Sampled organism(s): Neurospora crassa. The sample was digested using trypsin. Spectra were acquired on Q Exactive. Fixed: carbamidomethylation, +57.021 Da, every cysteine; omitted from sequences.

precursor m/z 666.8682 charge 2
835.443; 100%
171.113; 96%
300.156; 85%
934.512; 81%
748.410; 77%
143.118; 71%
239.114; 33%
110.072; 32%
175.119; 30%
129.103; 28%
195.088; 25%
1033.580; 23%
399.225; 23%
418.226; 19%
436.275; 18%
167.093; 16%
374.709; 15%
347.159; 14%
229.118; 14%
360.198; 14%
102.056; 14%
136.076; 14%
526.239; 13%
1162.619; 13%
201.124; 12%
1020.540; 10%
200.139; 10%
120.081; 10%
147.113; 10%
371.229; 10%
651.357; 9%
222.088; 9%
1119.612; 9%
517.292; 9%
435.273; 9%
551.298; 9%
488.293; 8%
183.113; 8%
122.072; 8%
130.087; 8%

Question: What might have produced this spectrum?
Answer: GLEVVSPYKGQR, 0.99

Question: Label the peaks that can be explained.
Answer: [(102.056, "immonium E"), (136.076, "immonium Y"), (143.118, "a2"), (171.113, "b2"), (175.119, "y1"), (201.124, "int EV-CO"), (229.118, "int EV"), (300.156, "b3"), (360.198, "y3"), (371.229, "a4"), (374.709, "y6++"), (399.225, "b4"), (418.226, "y7++"), (488.293, "y4"), (517.292, "y9++"), (651.357, "y5"), (748.410, "y6"), (835.443, "y7"), (934.512, "y8"), (1033.580, "y9"), (1162.619, "y10")]

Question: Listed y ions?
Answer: y1, y3, y4, y5, y6, y7, y8, y9 and y10.

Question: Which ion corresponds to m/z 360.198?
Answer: Identity of m/z 360.198: y3 - the last 3 residues (GQR), charge 1+.